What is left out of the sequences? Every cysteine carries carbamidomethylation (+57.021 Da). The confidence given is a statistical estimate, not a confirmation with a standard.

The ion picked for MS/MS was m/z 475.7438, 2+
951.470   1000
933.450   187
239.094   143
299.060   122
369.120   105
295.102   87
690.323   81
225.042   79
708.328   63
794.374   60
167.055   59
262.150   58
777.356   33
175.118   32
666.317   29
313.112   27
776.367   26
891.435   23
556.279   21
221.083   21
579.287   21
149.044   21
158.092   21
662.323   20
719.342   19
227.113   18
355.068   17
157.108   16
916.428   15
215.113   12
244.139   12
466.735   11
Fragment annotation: y1 175.118 | y5 579.287 | y6 666.317 | y7 794.374 | b5 556.279 | b6 719.342 | b7 776.367 | y1-18 157.108 | y1-17 158.092 | y2-17 215.113 | y7-17 777.356 | precursor-18^2+ 466.735
Interpretation: RQSPSYGR [90%]
Matched intensity: 12% | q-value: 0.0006 | Precursor neutral mass: 949.473 Da | Termini: one end was not made by the enzyme

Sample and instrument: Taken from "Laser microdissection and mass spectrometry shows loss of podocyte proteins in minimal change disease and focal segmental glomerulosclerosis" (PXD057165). The biological source of the sample is Homo sapiens. The sample: material: kidney glomeruli (laser-microdissected, FFPE biopsy); clinical group: control (time zero kidney transplant). Protease for the digest: trypsin. MS used: Q Exactive.